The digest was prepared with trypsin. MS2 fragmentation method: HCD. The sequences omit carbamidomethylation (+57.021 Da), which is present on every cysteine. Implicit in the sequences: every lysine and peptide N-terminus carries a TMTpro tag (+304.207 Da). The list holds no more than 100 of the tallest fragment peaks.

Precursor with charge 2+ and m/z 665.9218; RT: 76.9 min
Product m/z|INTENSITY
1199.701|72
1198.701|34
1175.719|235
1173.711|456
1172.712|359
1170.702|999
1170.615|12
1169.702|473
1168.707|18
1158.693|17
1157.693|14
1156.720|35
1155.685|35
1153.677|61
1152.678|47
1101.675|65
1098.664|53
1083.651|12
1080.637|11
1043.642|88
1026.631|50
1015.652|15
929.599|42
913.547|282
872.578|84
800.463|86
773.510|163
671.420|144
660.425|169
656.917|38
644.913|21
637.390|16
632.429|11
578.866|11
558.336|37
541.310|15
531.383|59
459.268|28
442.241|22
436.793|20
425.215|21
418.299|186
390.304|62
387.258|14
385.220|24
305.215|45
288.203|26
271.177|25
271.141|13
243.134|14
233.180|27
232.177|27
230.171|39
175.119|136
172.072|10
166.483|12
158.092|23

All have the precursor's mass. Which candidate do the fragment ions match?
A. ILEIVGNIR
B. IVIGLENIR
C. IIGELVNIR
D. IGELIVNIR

Option A, ILEIVGNIR.

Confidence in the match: high
Fragment assignments: 158.092 [y(1)-17], 175.119 [y(1)], 271.141 [internal VGN], 271.177 [y(2)-17], 288.203 [y(2)], 305.215 [whole tag], 385.220 [y(3)-17], 390.304 [a(1)], 418.299 [b(1)], 442.241 [y(4)-17], 459.268 [y(4)], 531.383 [b(2)], 541.310 [y(5)-17], 558.336 [y(5)], 632.429 [a(3)], 656.917 [prec-18^2], 660.425 [b(3)], 671.420 [y(6)], 773.510 [b(4)], 800.463 [y(7)], 872.578 [b(5)], 913.547 [y(8)], 929.599 [b(6)], 1015.652 [a(7)], 1043.642 [b(7)], 1156.720 [b(8)]